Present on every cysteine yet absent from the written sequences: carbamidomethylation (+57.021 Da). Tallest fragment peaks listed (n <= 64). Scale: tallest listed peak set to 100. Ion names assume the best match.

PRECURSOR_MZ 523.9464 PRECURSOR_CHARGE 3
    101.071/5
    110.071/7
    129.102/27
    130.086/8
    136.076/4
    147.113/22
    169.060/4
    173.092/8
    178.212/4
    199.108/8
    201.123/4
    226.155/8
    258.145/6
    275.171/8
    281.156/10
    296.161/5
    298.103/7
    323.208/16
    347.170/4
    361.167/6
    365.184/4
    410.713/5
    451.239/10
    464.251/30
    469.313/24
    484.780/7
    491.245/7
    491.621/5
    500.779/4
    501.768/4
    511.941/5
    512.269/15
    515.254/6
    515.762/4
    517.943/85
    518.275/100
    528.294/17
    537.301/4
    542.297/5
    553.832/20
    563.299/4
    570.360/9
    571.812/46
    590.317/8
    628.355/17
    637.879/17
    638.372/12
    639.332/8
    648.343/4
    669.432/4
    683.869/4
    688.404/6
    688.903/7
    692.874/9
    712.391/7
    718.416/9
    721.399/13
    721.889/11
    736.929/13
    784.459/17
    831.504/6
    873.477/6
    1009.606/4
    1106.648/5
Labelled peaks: [(147.11, "y1 +K"), (275.17, "y2 +Q"), (491.25, "y4 +SE"), (590.32, "y5 +V"), (718.42, "y6 +K"), (831.50, "y7 +I"), (484.78, "y8²⁺ +H"), (528.29, "y9²⁺ +S"), (571.81, "y10²⁺ +S"), (628.36, "y11²⁺ +L"), (692.87, "y12²⁺ +E"), (721.40, "y13²⁺ +G"), (515.25, "b5"), (648.34, "b12²⁺"), (129.10, "y1-H2O"), (130.09, "y1-NH3"), (258.15, "y2-NH3"), (563.30, "y10-NH3²⁺"), (683.87, "y12-H2O²⁺"), (169.06, "b2-NH3"), (298.10, "b3-NH3"), (361.17, "b7-H2O²⁺"), (639.33, "b12-H2O²⁺"), (101.07, "a1"), (517.94, "parent-H2O³⁺"), (518.28, "parent-NH3³⁺"), (201.12, "int. LS"), (110.07, "imm(H)"), (721.89, "y13²⁺+i")]
Possible sequences:
  QGELSSHIKVSEQK: firm
Modified residues: none; Explained intensity: 60%; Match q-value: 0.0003; Observed mass: 1568.817 Da

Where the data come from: Sample details: run type: standard; material: synthetic tryptic peptide pool. The mass spectrometer used was Orbitrap Fusion ETD, with HCD as the fragmentation method. Source: synthetic peptides.